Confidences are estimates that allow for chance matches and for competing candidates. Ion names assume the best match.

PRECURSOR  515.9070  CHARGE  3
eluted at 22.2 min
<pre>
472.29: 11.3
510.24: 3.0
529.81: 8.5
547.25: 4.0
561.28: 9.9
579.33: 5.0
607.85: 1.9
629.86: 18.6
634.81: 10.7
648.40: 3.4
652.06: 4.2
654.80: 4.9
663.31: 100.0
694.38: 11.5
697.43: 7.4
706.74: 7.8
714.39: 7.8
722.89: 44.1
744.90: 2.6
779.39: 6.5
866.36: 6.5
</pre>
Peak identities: y_4 547.25, y_7 866.36, y_9^2 561.28, y_10^2 634.81, y_11^2 663.31, y_11-NH3^2 654.80, p-NH3^3 510.24
Match: GYGFVRFGDENER [0.90]
Error: -1.1 ppm
Order not shown by the fragments: G1-Y2, V5-R6, F7-D9, E10-R13

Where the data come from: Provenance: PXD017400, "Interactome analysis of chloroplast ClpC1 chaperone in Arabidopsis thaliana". Organism: Arabidopsis thaliana. Protease used: trypsin. Spectrometer: Q Exactive.